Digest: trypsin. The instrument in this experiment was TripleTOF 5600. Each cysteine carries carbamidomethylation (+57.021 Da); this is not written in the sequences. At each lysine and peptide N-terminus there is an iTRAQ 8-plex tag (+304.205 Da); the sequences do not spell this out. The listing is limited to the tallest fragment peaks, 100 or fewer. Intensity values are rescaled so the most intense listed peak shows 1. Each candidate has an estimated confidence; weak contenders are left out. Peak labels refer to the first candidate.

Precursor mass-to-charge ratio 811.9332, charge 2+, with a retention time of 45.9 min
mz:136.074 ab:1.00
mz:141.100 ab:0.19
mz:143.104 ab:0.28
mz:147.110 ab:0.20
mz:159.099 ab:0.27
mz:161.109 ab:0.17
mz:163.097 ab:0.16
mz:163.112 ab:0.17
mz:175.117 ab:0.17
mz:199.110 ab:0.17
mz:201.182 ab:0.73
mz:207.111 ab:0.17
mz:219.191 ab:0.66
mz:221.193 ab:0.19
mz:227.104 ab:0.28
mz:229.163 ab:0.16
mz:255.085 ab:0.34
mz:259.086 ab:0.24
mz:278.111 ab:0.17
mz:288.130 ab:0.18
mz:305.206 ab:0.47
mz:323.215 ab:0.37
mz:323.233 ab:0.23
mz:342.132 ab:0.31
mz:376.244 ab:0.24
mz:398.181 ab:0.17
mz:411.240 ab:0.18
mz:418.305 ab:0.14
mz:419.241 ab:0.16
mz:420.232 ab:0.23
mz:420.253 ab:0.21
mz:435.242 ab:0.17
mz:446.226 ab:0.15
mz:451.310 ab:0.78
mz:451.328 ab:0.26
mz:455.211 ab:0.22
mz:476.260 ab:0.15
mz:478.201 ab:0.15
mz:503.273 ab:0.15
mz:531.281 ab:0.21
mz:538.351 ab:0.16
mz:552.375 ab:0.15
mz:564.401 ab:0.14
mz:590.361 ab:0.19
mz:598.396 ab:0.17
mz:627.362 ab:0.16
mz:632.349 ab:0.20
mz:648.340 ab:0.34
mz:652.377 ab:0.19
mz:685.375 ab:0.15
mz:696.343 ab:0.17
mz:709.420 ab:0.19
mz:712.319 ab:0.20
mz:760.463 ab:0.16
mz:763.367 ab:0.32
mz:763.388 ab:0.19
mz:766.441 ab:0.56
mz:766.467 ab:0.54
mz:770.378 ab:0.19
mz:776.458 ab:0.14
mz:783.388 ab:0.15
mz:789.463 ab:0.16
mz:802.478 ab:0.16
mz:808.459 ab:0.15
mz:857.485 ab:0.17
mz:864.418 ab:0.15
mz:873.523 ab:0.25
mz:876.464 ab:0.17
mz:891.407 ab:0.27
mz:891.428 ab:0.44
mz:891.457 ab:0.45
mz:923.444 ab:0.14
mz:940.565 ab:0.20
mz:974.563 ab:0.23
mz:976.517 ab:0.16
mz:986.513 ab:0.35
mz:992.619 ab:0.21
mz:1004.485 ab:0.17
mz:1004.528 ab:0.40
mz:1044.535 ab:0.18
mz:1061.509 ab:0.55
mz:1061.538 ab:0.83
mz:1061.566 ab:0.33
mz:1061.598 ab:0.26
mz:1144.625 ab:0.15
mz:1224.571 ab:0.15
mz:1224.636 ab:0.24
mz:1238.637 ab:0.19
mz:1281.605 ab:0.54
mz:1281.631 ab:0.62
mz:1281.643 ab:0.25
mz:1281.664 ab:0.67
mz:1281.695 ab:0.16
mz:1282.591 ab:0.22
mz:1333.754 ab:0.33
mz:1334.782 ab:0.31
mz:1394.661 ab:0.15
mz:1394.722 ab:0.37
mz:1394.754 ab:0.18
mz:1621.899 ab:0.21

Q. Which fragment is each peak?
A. {"b1 +D": 420.232, "b3 +LD": 648.340, "b4 +D": 763.367, "b5 +Q": 891.428, "b6 +L": 1004.528, "b7 +G": 1061.538, "b9 +YG": 1281.631, "b10 +I": 1394.722, "b6-18": 986.513, "b7-17": 1044.535, "a6": 976.517, "imm Y": 136.074}

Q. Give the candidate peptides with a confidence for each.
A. DLDDQLGYGIIP
P(correct): 99%

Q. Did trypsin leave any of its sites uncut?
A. The peptide contains none.

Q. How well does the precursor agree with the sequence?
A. Calc. m/z 811.9326, error +0.8 ppm.